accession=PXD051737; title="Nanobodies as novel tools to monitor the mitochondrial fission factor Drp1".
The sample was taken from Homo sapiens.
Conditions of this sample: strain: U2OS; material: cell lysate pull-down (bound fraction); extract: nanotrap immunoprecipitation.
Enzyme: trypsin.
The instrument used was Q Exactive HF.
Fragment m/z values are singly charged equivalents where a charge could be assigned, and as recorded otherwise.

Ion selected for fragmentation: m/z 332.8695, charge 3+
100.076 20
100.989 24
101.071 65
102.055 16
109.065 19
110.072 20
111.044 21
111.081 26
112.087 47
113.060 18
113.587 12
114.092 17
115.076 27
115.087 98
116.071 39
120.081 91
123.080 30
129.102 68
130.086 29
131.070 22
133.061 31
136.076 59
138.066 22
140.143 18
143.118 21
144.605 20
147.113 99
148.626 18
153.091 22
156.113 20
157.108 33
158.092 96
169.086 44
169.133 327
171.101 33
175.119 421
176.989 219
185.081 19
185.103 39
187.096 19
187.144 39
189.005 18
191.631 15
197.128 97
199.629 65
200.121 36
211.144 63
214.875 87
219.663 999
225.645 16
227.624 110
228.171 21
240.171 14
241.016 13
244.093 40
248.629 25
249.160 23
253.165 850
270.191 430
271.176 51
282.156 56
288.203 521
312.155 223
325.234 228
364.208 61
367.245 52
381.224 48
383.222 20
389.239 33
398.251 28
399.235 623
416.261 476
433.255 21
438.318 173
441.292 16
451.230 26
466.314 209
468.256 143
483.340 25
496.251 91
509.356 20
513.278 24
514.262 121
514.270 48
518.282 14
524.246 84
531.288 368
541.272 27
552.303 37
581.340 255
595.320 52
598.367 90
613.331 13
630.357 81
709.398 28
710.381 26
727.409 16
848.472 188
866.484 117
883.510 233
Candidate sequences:
1. LRPVDQLR (0.99)
Chemical formula: C43H77N15O12; Precursor error: -0.9 ppm
Labelled peaks: 175.119 (y1), 288.203 (y2), 144.605 (y2++), 416.261 (y3), 531.288 (y4), 630.357 (y5), 727.409 (y6), 364.208 (y6++), 883.510 (y7), 270.191 (b2), 367.245 (b3), 466.314 (b4), 581.340 (b5), 709.398 (b6), 157.108 (y1-H2O), 158.092 (y1-NH3), 271.176 (y2-NH3), 398.251 (y3-H2O), 399.235 (y3-NH3), 200.121 (y3-NH3++), 513.278 (y4-H2O), 514.262 (y4-NH3), 613.331 (y5-NH3), 710.381 (y6-NH3), 866.484 (y7-NH3), 433.255 (y7-H2O++), 253.165 (b2-NH3), 438.318 (a4), 169.133 (PV-CO internal), 197.128 (PV internal), 244.093 (DQ internal), 312.155 (PVD internal), 468.256 (RPVD internal), 101.071 (immonium Q), 112.087 (immonium R-NH3)